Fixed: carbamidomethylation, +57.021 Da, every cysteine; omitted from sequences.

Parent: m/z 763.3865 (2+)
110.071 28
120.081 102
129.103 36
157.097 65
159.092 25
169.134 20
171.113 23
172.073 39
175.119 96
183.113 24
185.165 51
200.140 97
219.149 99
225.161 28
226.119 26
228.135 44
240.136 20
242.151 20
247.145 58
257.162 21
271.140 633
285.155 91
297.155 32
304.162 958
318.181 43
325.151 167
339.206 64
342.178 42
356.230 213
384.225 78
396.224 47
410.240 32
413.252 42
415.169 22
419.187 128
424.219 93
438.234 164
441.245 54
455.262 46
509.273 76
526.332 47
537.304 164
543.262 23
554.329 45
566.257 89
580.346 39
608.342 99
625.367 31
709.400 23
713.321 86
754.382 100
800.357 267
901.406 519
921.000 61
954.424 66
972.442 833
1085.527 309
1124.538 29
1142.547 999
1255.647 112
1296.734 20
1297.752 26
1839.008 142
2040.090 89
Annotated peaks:
y(1) +R: 175.119
y(2) +E: 304.162
y(3) +N[+0.9840]: 419.187
y(4) +F: 566.257
y(5) +F: 713.321
y(6) +S: 800.357
y(7) +T: 901.406
y(8) +A: 972.442
y(9) +L: 1085.527
y(9)++: 543.262
y(10) +G: 1142.547
b(2) +VG: 157.097
b(3) +N: 271.140
b(4) +L: 384.225
b(5) +G: 441.245
b(6) +L: 554.329
b(7) +A: 625.367
y(8)-H2O: 954.424
y(10)-H2O: 1124.538
b(5)-NH3: 424.219
b(6)-NH3: 537.304
b(7)-NH3: 608.342
a(2): 129.103
a(4): 356.230
a(5): 413.252
a(6): 526.332
precursor-H2O++: 754.382
int(LG): 171.113
int(GN): 172.073
int(NL-CO): 200.140
int(NL): 228.135
int(GLA): 242.151
int(GNL): 285.155
int(GNLG): 342.178
imm. F: 120.081
Call: VGNLGLATSFFN[+0.9840]ER - 99%
Modified residues: deamidation on N12
Bonds covered: 12 of 13
Source protein: ATP-dependent RNA helicase DDX3X (DDX3X, O00571)
Protein positions: 535-548
Organism: Homo sapiens
Measured neutral mass: 1524.758 Da

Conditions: The sample material stems from Homo sapiens. The sample: strain: HEK293T; material: cell lysate immunoprecipitate; genotype: overexpression of tagged ZMYND8, ubiquitin and SPOP. Cleavage enzyme: trypsin. Data were collected on LTQ Orbitrap Elite. Processing: isotope clusters collapsed and converted to charge 1; other peaks left as measured.